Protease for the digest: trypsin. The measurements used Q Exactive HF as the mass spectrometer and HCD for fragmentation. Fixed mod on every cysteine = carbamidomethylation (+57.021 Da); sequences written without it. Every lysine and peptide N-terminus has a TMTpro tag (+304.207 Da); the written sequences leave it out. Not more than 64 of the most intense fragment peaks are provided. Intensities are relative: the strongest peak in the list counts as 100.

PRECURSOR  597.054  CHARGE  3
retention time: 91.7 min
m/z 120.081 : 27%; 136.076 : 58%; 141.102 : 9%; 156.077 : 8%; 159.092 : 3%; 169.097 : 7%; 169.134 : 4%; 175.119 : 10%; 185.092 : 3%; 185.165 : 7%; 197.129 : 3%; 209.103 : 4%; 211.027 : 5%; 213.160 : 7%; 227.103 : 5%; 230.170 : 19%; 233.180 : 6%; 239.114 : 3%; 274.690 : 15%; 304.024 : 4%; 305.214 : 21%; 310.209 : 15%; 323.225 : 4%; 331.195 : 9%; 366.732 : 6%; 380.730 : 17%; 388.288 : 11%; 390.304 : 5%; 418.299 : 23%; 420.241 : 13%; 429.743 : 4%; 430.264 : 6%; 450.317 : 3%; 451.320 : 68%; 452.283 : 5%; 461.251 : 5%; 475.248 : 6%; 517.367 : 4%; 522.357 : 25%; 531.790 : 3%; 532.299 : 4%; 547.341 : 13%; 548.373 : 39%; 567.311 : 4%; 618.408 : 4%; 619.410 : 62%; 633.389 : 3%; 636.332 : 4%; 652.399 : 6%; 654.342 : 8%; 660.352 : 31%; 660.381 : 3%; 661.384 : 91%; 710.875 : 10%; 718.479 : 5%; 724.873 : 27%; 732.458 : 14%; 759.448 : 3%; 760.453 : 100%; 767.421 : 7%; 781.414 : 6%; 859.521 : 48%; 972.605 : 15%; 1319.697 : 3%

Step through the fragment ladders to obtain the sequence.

The neutral mass calculated from the precursor m/z 597.054 and charge 3+ is 1788.140 Da.

y series, read from the C-terminus, beginning at water plus a proton (19.018):
y1 451.320: +432.302 = K(+304.21)
y2 522.357: +71.037 = A
y3 619.410: +97.053 = P
y4 718.479: +99.069 = V
The gap from the last y ion to the whole peptide (MH+) is 1070.67, which corresponds to unidentified residues

Start at 1.007 (a proton) and follow the b series from the N-terminus:
b1 418.299: +417.292 = L/I with the terminal +304.21
b2 547.341: +129.042 = E
b3 661.384: +114.043 = N
b4 760.453: +99.069 = V
b5 859.521: +99.068 = V
b6 972.605: +113.084 = L/I

From b 972.605, y 718.479 and the neutral mass: 99.07 = V

The peptide comes out as IENVVLVVPAK, calculated mass 1788.137 Da. The ladders do not distinguish L from I.

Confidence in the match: 0.99
Fragment assignments:
  141.102 internal PA-28
  169.097 internal PA
  169.134 internal VP-28
  185.165 internal VL-28
  197.129 internal VP
  213.160 internal VL
  305.214 whole tag
  310.209 y3^2
  390.304 a1
  418.299 b1
  451.320 y1
  522.357 y2
  547.341 b2
  619.410 y3
  633.389 a3
  661.384 b3
  718.479 y4
  732.458 a4
  760.453 b4
  859.521 b5
  972.605 b6